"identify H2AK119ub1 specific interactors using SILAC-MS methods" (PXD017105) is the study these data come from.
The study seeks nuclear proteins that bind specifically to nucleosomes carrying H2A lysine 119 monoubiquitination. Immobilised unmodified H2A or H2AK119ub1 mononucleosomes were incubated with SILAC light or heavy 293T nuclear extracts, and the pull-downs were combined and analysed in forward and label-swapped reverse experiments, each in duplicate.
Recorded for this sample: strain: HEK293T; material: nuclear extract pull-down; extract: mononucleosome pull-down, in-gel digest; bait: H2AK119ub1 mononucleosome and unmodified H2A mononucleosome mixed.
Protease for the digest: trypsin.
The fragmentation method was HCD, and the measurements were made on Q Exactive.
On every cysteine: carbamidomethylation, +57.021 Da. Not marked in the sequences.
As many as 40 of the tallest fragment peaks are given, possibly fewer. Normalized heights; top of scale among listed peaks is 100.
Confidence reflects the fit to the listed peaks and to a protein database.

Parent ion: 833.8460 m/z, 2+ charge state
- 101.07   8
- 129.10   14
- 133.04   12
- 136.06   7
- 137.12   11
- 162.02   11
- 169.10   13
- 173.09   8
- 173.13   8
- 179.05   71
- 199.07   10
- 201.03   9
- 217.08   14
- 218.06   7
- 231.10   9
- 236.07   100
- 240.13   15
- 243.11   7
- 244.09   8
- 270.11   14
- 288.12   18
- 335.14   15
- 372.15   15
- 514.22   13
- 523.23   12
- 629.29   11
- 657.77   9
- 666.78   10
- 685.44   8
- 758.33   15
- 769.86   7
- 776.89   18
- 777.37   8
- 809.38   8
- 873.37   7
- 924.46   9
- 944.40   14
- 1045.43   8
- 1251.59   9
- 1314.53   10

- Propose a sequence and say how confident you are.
  AGNEKEEGETADTVGC
Estimated probability: 99%

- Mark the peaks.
  y2 (236.07), y1 (179.05), int. GET (288.12), b4 (372.15), y3 (335.14), b7 (758.33), int. GET-18 (270.11), b9 (944.40), int. DT (217.08), b10-18(2+) (514.22), b10(2+) (523.23), imm(C(cam)) (133.04), b6 (629.29), int. DT-18 (199.07), b13(2+) (666.78), b13-18 (1314.53), int. ET (231.10), b13-18(2+) (657.77), int. TA (173.09), a2 (101.07), int. NE (244.09), b10 (1045.43), b3 (243.11), y2-18 (218.06)

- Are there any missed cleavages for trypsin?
  The missed-cleavage count is 1, with no cut after K5.

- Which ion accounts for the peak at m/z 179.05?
  At m/z 179.05: y1, corresponding to the last residue (C), charge 1+.